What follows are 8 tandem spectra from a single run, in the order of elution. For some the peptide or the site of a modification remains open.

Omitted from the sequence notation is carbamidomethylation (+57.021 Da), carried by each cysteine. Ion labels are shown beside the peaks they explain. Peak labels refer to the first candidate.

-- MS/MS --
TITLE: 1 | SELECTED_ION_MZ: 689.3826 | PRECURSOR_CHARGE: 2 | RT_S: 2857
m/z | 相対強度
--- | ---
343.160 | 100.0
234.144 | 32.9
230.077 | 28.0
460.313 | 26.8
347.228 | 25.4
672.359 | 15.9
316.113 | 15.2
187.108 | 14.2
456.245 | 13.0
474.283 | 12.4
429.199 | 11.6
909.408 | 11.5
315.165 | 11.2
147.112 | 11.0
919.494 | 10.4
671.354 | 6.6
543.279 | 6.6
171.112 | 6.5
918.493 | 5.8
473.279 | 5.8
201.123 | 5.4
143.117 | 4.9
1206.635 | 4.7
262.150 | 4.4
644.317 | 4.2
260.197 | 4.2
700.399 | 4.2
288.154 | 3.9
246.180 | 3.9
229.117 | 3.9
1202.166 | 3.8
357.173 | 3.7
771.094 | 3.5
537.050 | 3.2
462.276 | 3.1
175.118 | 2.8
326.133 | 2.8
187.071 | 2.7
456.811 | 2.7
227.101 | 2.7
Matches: unknown
Observed mass: 1376.751 Da

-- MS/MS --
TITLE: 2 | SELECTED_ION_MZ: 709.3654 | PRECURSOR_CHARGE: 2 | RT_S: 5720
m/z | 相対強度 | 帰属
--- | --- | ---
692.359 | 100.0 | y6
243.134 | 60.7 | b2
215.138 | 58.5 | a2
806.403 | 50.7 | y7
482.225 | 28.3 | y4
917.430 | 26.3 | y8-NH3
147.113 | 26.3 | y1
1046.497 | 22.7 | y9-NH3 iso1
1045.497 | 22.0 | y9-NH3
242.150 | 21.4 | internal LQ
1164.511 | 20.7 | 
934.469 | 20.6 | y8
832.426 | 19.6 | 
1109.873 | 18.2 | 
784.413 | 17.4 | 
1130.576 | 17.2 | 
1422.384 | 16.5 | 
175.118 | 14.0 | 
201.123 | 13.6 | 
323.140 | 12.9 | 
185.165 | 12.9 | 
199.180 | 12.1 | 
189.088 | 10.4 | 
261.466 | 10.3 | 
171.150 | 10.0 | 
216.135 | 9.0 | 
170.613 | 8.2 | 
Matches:
- ELLQQNPLGYDK, probability 0.80
- ELLQQNPIGYDK, probability 0.10
The sequence fits with Ile and with Leu.
Observed mass: 1416.716 Da

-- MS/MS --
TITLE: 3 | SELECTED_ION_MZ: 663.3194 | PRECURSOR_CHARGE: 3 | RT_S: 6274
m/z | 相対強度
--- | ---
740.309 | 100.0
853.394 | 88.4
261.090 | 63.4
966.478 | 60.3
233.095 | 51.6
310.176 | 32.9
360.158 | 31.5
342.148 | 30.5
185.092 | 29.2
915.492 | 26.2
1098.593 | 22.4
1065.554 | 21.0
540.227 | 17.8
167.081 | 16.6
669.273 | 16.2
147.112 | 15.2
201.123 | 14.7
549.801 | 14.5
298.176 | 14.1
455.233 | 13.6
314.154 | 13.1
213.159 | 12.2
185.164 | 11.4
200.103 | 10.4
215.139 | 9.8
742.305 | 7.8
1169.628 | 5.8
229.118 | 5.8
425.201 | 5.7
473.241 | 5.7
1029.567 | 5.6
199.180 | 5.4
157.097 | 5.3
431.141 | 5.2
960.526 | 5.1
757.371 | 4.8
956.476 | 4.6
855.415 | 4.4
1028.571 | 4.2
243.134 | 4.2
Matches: no reliable match
Observed mass: 1986.936 Da

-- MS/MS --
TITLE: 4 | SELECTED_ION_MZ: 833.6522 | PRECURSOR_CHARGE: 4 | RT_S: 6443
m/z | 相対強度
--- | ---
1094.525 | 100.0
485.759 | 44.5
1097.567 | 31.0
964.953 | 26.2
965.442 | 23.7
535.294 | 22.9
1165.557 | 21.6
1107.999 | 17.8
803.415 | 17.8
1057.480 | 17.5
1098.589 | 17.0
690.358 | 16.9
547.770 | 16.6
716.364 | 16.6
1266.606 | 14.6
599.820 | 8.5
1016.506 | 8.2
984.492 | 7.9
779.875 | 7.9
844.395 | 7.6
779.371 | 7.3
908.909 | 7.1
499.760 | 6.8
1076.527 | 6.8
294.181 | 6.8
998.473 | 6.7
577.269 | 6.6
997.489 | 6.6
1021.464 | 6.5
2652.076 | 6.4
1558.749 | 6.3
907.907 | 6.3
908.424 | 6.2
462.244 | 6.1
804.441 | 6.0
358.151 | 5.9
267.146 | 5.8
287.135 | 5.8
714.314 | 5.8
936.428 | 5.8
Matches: no confident match
Observed mass: 3330.580 Da

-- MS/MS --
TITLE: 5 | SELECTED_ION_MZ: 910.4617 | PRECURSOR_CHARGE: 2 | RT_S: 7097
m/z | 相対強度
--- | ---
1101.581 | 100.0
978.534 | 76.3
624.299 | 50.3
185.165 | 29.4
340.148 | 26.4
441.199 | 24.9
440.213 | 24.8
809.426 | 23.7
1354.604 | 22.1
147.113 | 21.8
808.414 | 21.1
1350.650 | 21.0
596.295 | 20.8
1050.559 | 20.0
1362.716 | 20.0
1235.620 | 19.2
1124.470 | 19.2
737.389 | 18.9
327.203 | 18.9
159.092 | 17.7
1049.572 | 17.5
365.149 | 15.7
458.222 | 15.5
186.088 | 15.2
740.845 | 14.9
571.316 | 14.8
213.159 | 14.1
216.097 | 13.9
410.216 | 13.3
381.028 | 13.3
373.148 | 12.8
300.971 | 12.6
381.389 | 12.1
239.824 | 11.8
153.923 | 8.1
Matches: unknown
Observed mass: 1818.909 Da

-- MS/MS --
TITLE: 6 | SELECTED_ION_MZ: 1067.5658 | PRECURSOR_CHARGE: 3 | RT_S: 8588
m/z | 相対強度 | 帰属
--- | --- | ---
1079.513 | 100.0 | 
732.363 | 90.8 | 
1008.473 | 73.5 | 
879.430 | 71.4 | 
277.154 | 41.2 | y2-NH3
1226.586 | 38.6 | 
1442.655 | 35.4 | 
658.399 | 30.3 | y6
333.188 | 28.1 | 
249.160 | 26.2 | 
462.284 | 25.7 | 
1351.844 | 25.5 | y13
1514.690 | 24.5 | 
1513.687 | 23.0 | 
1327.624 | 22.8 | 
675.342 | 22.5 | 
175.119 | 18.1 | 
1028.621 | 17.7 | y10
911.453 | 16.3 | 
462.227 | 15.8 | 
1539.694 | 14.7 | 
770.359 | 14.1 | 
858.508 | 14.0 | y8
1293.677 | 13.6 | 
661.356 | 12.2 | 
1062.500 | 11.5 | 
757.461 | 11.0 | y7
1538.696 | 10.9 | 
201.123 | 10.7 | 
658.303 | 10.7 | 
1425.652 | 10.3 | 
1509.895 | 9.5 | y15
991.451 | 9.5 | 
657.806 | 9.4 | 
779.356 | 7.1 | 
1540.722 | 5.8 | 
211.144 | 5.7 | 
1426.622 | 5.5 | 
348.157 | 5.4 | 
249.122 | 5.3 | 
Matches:
- TLLQNSDIDCTAM[Oxidation]VISAPLLGLTVPVPAFK, probability 0.60
- something unlisted, probability 0.40
Observed mass: 3199.676 Da

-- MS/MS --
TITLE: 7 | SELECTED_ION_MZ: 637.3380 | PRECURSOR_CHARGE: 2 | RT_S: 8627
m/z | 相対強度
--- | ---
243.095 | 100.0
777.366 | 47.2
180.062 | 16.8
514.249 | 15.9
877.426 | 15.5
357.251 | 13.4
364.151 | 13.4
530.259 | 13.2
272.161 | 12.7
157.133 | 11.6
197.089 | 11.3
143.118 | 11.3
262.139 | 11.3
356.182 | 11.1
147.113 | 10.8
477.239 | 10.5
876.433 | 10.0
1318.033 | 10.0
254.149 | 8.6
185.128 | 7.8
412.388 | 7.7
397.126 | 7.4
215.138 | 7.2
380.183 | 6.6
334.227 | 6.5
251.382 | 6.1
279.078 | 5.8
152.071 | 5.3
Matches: no reliable match
Observed mass: 1272.661 Da

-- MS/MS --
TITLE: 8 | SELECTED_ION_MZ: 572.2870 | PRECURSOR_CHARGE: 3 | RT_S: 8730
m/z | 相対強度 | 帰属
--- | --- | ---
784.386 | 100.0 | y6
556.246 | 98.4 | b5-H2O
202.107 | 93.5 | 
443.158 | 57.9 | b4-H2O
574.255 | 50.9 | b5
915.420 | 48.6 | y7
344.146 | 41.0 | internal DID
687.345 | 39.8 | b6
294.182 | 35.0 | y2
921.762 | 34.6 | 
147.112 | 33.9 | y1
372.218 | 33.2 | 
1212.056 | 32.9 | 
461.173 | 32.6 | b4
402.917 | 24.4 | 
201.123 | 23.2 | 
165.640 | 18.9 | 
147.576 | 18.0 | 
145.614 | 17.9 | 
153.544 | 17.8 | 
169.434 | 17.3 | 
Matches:
- DPM[Oxidation]TLIIMDIDFFK, probability 0.99
Share of listed intensity explained: 62% | Observed mass: 1713.839 Da

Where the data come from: The digesting enzyme was trypsin. Dissociation method: HCD.